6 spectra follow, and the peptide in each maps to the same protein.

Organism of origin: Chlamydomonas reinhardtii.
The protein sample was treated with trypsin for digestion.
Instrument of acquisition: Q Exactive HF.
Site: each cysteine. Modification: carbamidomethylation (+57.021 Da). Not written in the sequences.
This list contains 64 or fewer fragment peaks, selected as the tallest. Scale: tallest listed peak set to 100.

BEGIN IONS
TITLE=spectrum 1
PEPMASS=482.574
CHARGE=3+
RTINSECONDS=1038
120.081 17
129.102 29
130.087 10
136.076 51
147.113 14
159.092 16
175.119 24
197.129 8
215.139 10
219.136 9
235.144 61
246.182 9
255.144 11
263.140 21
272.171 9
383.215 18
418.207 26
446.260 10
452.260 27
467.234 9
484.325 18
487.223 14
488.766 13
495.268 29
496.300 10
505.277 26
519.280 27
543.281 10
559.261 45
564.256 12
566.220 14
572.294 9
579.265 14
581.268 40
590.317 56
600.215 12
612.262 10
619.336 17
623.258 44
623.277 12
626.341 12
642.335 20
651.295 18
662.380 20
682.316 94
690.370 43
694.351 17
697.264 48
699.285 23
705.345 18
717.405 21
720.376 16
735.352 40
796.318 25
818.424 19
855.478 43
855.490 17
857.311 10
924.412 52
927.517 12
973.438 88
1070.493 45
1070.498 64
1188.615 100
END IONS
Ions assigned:
129.102 y(1)-H2O
130.087 y(1)-NH3
136.076 imm Y
147.113 y(1)
235.144 a(2)
263.140 b(2)
487.223 y(8)^2
505.277 y(4)
566.220 internal PSEDH
642.335 y(5)
697.264 internal PSEDHM
973.438 y(8)
1070.493 y(9)
Candidates:
  YVLPSEDHMVQK (98%)

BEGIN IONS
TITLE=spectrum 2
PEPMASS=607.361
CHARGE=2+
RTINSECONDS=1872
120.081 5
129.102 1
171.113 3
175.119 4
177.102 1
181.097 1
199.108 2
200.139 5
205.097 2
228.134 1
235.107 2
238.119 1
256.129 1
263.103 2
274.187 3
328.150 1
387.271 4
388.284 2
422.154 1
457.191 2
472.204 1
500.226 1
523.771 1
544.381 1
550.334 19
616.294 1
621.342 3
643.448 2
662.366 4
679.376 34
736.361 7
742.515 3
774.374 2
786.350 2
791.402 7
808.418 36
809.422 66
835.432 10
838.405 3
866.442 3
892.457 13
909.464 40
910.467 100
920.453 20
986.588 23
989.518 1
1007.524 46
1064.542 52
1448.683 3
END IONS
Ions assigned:
129.102 y(1)-H2O
200.139 a(2)
228.134 b(2)
388.284 y(3)
472.204 b(4)
544.381 y(5)
550.334 y(10)^2
643.448 y(6)
742.515 y(7)
808.418 b(8)-H2O
986.588 y(9)
Candidates:
  NIDEVVGVLKK (99%)

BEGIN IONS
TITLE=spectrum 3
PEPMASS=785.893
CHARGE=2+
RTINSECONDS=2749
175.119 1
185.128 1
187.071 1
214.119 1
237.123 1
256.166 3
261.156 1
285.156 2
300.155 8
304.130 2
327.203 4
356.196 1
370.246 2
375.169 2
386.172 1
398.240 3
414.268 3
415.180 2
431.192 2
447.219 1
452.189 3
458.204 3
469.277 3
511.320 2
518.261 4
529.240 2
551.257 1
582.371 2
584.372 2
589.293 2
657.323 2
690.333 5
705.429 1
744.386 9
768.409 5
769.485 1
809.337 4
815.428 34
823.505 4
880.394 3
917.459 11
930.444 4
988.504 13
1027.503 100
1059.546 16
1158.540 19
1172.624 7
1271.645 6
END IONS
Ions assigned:
175.119 y(1)
187.071 b(2)
300.155 b(3)
744.386 y(6)
815.428 y(7)
930.444 y(8)
1027.503 y(9)
1158.540 y(10)
Candidates:
  GELLMPDAPETIER (99%)

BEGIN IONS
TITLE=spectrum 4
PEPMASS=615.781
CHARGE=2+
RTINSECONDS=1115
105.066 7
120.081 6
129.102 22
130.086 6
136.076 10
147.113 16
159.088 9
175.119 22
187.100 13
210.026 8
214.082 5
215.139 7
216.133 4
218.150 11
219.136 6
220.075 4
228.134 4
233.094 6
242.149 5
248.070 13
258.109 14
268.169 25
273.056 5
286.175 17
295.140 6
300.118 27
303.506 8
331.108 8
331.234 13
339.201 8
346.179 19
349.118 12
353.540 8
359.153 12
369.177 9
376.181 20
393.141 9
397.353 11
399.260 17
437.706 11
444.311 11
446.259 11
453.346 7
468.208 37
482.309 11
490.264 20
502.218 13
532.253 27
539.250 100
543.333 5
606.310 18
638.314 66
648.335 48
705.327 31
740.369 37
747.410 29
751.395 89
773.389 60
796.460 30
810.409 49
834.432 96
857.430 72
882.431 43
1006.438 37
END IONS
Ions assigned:
129.102 y(1)-H2O
130.086 y(1)-NH3
136.076 imm Y
147.113 y(1)
220.075 a(2)
248.070 b(2)
331.108 b(3)-H2O
346.179 internal TML
349.118 b(3)
359.153 y(3)-NH3
376.181 y(3)
393.141 internal YND
490.264 internal LVYN
539.250 y(4)
638.314 y(5)
751.395 y(6)
882.431 y(7)
Candidates:
  SCTMLVYNDK (99%)

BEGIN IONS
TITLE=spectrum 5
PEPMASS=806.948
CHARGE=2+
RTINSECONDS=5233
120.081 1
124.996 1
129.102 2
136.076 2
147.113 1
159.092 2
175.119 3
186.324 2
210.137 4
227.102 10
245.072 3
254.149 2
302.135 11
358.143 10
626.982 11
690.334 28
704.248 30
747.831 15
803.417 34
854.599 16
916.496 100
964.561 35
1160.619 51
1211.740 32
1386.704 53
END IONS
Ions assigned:
175.119 y(1)
227.102 internal PE
358.143 internal PEM
690.334 y(5)
803.417 y(6)
916.496 y(7)
1160.619 y(9)
1386.704 y(11)
Candidates:
  LLPEMILICQNLR (99%)

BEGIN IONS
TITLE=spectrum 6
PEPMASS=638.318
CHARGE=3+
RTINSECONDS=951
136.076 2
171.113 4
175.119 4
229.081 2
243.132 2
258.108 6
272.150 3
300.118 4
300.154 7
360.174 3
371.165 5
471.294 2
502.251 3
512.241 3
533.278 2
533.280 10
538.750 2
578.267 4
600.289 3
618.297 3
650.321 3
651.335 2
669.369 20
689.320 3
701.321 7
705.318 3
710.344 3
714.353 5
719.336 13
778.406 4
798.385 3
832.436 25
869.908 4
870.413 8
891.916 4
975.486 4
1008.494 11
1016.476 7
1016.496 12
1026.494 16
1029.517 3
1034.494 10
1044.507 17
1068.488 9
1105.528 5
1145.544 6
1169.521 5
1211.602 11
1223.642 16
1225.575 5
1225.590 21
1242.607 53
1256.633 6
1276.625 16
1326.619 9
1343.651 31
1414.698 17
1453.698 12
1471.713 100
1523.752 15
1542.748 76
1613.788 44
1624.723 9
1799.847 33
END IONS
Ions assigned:
171.113 b(2)
175.119 y(1)
258.108 internal GEA
300.154 b(3)
360.174 y(6)^2
533.278 y(4)
719.336 y(6)
798.385 y(16)-H2O^2
869.908 b(18)^2
891.916 y(18)-NH3^2
1026.494 y(9)-H2O
1044.507 y(9)
1145.544 y(10)
1225.575 y(11)-NH3
1242.607 y(11)
1326.619 y(12)-NH3
1343.651 y(12)
1414.698 y(13)
1453.698 y(14)-H2O
1471.713 y(14)
1542.748 y(15)
1613.788 y(16)
1799.847 y(18)
Candidates:
  LGEAAGATPTPLDADSRDR (99%)

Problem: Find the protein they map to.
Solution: Coatomer subunit beta (CHLRE_04g217921v5, A0A2K3DTG4).

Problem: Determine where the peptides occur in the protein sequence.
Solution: SCTMLVYNDK (8-17), YVLPSEDHMVQK (63-74), LLPEMILICQNLR (92-104), GELLMPDAPETIER (166-179), NIDEVVGVLKK (350-360), LGEAAGATPTPLDADSRDR (605-623).

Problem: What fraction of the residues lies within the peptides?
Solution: They cover 79 of 966 residues (8%).